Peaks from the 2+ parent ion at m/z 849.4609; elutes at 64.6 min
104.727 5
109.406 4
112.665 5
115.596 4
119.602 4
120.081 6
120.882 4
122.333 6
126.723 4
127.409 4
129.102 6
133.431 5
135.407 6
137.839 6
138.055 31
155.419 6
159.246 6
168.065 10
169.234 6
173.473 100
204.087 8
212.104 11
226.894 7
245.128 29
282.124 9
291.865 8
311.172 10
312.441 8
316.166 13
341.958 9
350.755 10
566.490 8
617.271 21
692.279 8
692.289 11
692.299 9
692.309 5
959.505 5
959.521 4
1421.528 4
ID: FPAPNVILTKPEVSEG (90%)
Modifications: none; Formula: C78H124N18O24; Theoretical neutral mass: 1696.9036 Da; Mass error: +2.2 ppm; Backbone bonds with an ion: 4 of 15; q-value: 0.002; Neutral mass: 1696.907 Da; Order not fixed by the main ion series: F1-P2, P4-I7, L8-K10, P11-G16
Fragment ions:
120.081 imm. F
245.128 b2
316.166 b3
617.271 y6
959.505 y9

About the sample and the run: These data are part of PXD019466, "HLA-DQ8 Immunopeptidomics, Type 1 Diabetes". In terms of species, the sample is from Homo sapiens. The sample: material: B lymphoblastoid cells (EBV-transformed), HLA-DQ8 immunopurified peptides; extract: anti-HLA-DQ immunoaffinity, acid elution. The workflow contained no protease digestion step. The mass spectrometer was Orbitrap Fusion.